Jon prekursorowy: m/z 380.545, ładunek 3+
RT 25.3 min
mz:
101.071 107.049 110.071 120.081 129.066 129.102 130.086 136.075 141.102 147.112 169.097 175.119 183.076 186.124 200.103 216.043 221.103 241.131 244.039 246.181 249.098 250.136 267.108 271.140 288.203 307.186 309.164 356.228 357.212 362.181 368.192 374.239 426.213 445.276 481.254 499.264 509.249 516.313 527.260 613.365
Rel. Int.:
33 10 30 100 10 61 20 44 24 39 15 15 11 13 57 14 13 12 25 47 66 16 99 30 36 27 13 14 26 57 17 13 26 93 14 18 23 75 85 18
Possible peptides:
  EHLFPAAQVK	very high, 99%
Modifications: none
Formula: C53H82N14O14
Bond coverage: 7 of 9
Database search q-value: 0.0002
Protein: Short-chain specific acyl-CoA dehydrogenase, mitochondrial (ACADS, P16219)
Residues: 63-72
Assigned peaks:
- 120.081: imm. F
- 267.108: b2
- 445.276: y4
- 527.260: b4
- 516.313: y5
- 249.098: b2-H2O
- 129.102: y1-H2O
- 362.181: b3-H2O
- 200.103: int AQ
- 246.181: y2
- 147.112: y1
- 101.071: imm. Q
- 271.140: int AAQ
- 110.071: imm. H
- 307.186: y6²⁺
- 357.212: y3-NH3
- 141.102: int PA-CO
- 509.249: b4-H2O
- 130.086: y1-NH3
- 499.264: a4
- 613.365: y6
- 368.192: int PAAQ
- 169.097: int PA
- 356.228: y3-H2O
- 374.239: y3

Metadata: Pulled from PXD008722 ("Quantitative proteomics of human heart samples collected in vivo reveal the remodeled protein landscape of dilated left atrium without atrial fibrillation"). Sample source (organism): Homo sapiens. Recorded for this sample: material: right atrium biopsy; clinical group: mitral valve regurgitation; fraction: 11. Digestion of the proteins employed trypsin. Fragmentation was carried out by HCD, with Q Exactive as the instrument.